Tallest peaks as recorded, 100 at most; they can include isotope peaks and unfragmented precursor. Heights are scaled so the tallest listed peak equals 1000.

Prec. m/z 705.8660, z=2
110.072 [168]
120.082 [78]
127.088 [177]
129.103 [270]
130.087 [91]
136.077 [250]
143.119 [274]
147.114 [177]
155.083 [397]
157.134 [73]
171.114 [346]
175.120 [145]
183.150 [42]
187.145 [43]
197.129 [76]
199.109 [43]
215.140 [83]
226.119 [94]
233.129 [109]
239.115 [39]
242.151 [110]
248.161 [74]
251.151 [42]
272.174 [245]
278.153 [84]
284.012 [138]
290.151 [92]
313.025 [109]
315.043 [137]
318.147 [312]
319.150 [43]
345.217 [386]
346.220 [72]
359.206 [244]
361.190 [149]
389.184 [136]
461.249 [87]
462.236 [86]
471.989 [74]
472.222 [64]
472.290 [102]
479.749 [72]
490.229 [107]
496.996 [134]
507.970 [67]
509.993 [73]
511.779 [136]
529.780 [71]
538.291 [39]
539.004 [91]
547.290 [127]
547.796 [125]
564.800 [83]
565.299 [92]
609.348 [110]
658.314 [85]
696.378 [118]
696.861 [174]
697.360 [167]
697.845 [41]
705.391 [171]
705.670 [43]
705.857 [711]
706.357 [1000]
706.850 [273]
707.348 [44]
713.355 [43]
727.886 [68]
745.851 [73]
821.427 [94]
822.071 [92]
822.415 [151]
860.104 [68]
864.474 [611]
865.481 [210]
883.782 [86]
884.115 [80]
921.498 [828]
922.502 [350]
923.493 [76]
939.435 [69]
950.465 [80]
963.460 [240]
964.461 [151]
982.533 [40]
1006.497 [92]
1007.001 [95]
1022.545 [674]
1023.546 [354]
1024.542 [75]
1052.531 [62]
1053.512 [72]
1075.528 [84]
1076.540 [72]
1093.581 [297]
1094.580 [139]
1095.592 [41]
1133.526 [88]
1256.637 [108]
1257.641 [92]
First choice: GPYATGPASHISPR 0.99
Modified residues: none; Formula: C62H95N19O19; Precursor mass error: +8.7 ppm; Backbone bonds with an ion: 11 of 13; Source protein: Calcium/calmodulin-dependent protein kinase kinase 1 (CAMKK1, Q8N5S9); Position in protein: 89-102; Precursor neutral mass: 1409.717 Da; Order not fixed by the main ion series: G1-P2, P7-A8
Ions assigned:
- y9, 921.50
- y10, 1022.55
- y8, 864.47
- b2, 155.08
- y10 iso1, 1023.55
- y9 iso1, 922.50
- b3, 318.15
- y11, 1093.58
- imm Y, 136.08
- y2, 272.17
- y3, 359.21
- y8 iso1, 865.48
- a2, 127.09
- prec-18^2, 696.86
- imm H, 110.07
- prec-18^2 iso1, 697.36
- a4, 361.19
- y1, 175.12
- y11 iso1, 1094.58
- b4, 389.18
- y10^2, 511.78
- y11^2, 547.29
- y11^2 iso1, 547.80
- y6, 696.38
- y5, 609.35
- y12, 1256.64
- b5, 490.23
- y4, 472.29
- internal-GPA, 226.12
- y12 iso1, 1257.64
- a3, 290.15
- y9^2, 461.25
- a5, 462.24
- y10 iso2, 1024.54
- b10, 939.44
- b5-18, 472.22
- b11, 1052.53
- b3 iso1, 319.15
- internal-HI, 251.15
- y11 iso2, 1095.59
- y11-18^2, 538.29

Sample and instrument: This sample is of Homo sapiens origin. Fragmentation mode: HCD.